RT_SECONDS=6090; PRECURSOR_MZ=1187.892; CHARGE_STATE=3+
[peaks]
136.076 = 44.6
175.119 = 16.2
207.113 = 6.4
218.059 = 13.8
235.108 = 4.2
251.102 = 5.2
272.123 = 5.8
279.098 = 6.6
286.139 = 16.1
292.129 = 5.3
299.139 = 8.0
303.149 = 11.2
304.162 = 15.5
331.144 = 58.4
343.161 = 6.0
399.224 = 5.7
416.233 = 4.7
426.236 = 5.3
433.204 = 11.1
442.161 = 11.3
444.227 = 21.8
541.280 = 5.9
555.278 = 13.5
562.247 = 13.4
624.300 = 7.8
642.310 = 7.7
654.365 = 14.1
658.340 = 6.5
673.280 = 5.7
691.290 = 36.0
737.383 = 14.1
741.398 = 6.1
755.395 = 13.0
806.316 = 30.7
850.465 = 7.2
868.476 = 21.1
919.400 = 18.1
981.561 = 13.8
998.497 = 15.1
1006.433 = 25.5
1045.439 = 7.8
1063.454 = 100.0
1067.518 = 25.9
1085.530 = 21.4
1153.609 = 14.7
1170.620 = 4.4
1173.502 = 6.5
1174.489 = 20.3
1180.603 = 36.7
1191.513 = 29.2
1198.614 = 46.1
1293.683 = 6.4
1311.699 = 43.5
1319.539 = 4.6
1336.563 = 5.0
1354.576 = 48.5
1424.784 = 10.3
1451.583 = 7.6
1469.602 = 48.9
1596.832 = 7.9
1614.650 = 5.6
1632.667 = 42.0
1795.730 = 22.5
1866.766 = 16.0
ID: C(cam)GILPISQESLILGDVAYYDYQGSLDEEEER 99%
Mods: carbamidomethylation on C1 | Molecular formula: C155H237N37O57S | Calculated mass: 3560.6505 Da | Share of listed intensity explained: 90% | Cleavages seen: 27 of 30 | Protein match: Gamma-adducin (Add3, Q62847) | Position in protein: 245-275 | Organism: Rattus norvegicus | Stretches of unproven order: C1-G2, Q8-E9, G14-D15
Fragment assignments: 136.076 [imm Y], 175.119 [y1], 207.113 [internal AY-CO], 218.059 [b2], 235.108 [internal AY], 251.102 [internal YD-CO], 272.123 [internal GDV], 279.098 [internal YD], 286.139 [internal LGD], 292.129 [internal YQ], 303.149 [a3], 304.162 [y2], 331.144 [b3], 343.161 [internal GDVA], 399.224 [internal ILGD], 416.233 [a4], 426.236 [internal PISQ], 433.204 [y3], 442.161 [internal YYD], 444.227 [b4], 541.280 [b5], 555.278 [internal PISQE], 562.247 [y4], 642.310 [internal PISQES], 654.365 [b6], 673.280 [y5-H2O], 691.290 [y5], 741.398 [b7], 806.316 [y6], 919.400 [y7], 998.497 [b9], 1006.433 [y8], 1045.439 [y9-H2O], 1063.454 [y9], 1067.518 [b10-H2O], 1085.530 [b10], 1170.620 [a11], 1173.502 [y10-H2O], 1174.489 [y10-NH3], 1180.603 [b11-H2O], 1191.513 [y10], 1198.614 [b11], 1293.683 [b12-H2O], 1311.699 [b12], 1336.563 [y11-H2O], 1354.576 [y11], 1424.784 [b13], 1451.583 [y12-H2O], 1469.602 [y12], 1596.832 [b15], 1614.650 [y13-H2O], 1632.667 [y13], 1795.730 [y14], 1866.766 [y15]

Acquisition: Species of origin: Rattus norvegicus. Experimental condition: material: hippocampus; time: young adult (8 weeks old at start); tmt mix: ethanol gavage and water gavage rats; fraction: 13. Protease used: trypsin. Data were collected on Q Exactive HF.